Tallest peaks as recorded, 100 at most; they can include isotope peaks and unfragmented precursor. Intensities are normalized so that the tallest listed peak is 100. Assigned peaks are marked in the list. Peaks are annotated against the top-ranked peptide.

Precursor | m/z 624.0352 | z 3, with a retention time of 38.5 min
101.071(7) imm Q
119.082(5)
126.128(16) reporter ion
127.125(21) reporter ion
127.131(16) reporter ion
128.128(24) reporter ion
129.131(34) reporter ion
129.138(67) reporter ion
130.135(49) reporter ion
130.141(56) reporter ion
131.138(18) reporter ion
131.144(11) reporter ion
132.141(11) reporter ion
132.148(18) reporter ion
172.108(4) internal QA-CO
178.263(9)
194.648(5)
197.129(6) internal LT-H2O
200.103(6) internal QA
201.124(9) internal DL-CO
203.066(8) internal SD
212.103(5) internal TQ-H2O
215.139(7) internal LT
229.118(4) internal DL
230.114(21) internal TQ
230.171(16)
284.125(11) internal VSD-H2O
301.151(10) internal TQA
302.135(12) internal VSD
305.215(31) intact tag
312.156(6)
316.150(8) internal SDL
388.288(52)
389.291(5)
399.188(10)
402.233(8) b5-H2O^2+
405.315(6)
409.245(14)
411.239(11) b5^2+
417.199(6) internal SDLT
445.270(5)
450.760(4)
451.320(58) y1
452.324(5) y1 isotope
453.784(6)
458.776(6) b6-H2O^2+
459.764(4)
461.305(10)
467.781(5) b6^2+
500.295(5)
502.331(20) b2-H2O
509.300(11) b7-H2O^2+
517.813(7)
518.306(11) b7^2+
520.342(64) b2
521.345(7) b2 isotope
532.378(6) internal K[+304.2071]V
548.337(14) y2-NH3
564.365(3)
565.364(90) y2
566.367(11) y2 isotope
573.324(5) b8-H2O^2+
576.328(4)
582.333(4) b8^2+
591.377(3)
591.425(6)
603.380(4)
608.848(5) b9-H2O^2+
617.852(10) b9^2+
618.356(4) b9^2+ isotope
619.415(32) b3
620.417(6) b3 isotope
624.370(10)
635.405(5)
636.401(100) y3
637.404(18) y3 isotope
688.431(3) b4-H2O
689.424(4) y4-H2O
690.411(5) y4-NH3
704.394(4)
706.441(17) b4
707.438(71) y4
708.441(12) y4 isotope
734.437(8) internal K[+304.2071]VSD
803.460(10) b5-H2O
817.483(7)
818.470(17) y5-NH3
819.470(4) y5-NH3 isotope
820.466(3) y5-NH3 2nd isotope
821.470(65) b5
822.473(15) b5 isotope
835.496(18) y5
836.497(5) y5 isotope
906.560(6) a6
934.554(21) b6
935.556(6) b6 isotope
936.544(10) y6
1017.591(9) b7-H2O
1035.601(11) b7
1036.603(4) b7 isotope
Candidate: SK[+304.2071]VSDLTQAANK[+304.2071], 0.99
Mods: a TMTpro tag on K2 and a TMTpro tag on K12
Chemical formula: C68[13C]14H142N18[15N]4O26
Calculated mass: 1869.0817 Da
Precursor mass error: +1.1 ppm
Share of listed intensity explained: 86%
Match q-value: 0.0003
Source protein: Desmin (Des, P31001)
Position in protein: 297-308
Residues the ladder does not order: S1-K2

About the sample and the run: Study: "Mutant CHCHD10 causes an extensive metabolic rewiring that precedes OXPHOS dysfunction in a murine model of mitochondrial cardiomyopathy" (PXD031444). The sample derives from Mus musculus. Digest: trypsin. Measured on Orbitrap Fusion Lumos (HCD).